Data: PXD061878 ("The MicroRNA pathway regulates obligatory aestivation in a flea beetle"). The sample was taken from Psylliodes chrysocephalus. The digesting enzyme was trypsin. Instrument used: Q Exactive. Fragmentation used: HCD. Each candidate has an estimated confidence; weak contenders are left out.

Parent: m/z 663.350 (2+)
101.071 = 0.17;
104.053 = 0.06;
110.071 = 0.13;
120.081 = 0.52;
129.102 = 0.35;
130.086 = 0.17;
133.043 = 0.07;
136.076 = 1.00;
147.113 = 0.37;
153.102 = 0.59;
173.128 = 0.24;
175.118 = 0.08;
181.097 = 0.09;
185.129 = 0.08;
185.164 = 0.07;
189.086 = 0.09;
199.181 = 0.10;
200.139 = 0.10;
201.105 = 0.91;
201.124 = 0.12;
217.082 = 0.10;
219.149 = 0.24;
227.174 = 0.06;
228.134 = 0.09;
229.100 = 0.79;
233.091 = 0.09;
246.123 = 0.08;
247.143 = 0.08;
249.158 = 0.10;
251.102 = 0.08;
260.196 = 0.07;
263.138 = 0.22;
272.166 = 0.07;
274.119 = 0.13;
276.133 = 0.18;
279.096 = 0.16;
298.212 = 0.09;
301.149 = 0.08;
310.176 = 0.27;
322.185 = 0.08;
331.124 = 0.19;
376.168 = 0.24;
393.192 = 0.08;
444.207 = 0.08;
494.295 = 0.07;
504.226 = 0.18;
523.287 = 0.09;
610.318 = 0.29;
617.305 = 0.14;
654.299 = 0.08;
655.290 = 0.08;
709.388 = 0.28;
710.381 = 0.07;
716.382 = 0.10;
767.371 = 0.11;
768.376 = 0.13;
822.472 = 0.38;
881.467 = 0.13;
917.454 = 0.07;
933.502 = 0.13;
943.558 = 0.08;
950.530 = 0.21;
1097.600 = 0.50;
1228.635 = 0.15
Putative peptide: PMFQLVSNVYK (confident, 99%)
Mods: none; Elemental formula: C62H96N14O16S; Calculated mass: 1324.6849 Da; Explained intensity: 63%; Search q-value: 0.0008; Termini: one end was not made by the enzyme; Order not shown by the fragments: none
Labelled peaks: [(147.113, "y1"), (310.176, "y2"), (523.287, "y4"), (610.318, "y5"), (709.388, "y6"), (822.472, "y7"), (950.530, "y8"), (1097.600, "y9"), (1228.635, "y10"), (229.100, "b2"), (376.168, "b3"), (504.226, "b4"), (716.382, "b6"), (917.454, "b8"), (129.102, "y1-H2O"), (130.086, "y1-NH3"), (933.502, "y8-NH3"), (201.105, "a2"), (263.138, "int. VY"), (276.133, "int. FQ"), (301.149, "int. VSN"), (101.071, "Imm-Q"), (104.053, "Imm-M"), (120.081, "Imm-F"), (136.076, "Imm-Y")]